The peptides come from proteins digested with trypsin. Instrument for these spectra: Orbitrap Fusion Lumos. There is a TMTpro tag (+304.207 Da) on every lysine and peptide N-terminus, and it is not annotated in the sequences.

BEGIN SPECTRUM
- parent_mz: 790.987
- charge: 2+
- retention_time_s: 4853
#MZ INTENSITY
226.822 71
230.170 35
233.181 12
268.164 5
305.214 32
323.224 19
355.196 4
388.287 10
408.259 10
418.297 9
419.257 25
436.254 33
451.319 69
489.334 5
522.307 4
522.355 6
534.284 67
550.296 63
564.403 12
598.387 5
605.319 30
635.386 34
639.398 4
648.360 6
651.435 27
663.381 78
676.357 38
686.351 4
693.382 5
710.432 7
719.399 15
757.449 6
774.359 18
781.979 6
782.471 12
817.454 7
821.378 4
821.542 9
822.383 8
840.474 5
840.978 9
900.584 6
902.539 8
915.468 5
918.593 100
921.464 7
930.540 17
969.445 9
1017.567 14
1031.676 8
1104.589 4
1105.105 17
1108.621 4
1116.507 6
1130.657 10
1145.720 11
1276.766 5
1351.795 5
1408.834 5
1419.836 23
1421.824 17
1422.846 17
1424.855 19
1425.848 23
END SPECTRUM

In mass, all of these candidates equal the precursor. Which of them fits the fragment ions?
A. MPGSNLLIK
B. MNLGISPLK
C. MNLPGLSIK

Option: C; peptide: MNLPGLSIK. Per candidate, the matched b and y ions number 6 for A, 10 for B and 14 for C.

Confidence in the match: 0.99
Matched peaks:
* 451.319 = y1 +K
* 564.403 = y2 +I
* 651.435 = y3 +S
* 821.542 = y5 +GL
* 918.593 = y6 +P
* 1031.676 = y7 +L
* 1145.720 = y8 +N
* 436.254 = b1 +M
* 550.296 = b2 +N
* 663.381 = b3 +L
* 817.454 = b5 +PG
* 930.540 = b6 +L
* 1017.567 = b7 +S
* 1130.657 = b8 +I
* 900.584 = y6-H2O
* 408.259 = a1
* 522.307 = a2
* 635.386 = a3
* 902.539 = a6
* 781.979 = parent-H2O^2+
* 782.471 = parent-NH3^2+
* 268.164 = internal LPG
* 355.196 = internal PGLS
* 305.214 = whole tag